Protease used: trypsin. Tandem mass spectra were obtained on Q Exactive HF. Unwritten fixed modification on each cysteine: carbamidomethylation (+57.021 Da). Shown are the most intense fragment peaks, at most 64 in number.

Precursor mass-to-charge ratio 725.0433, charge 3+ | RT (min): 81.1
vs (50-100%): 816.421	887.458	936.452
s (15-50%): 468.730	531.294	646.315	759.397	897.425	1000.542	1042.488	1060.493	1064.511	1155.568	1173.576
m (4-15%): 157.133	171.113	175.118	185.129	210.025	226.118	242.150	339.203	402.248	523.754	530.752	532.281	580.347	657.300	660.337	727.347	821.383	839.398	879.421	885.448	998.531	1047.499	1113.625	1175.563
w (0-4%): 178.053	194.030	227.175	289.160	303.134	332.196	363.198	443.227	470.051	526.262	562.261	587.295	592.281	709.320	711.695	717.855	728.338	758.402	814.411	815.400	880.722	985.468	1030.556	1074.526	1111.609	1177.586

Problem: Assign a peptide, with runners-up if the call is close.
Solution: VAGGTGPLDEYLIAGIDEINR (99%)

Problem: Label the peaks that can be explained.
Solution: y(1) (175.118); y(2) (289.160); y(3) (402.248); y(4) (531.294); y(5) (646.315); y(6) (759.397); y(7) (816.421); y(8) (887.458); y(9) (1000.542); y(10) (1113.625); b(2) (171.113); b(6) (443.227); b(10) (897.425); b(11) (1060.493); b(12) (1173.576); y(16)-H2O++ (885.448); b(10)-H2O (879.421); b(11)-H2O (1042.488); b(12)-H2O (1155.568); IA-CO internal (157.133); IA internal (185.129); LI internal (227.175); IAG internal (242.150)

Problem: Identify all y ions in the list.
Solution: y1, y2, y3, y4, y5, y6, y7, y8, y9 and y10.

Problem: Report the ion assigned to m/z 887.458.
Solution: Ion y(8) is the peak at m/z 887.458: the last 8 residues (AGIDEINR), charge 1+.

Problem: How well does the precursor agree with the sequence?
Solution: Since the calculated m/z is 725.0427, the error works out to +0.8 ppm.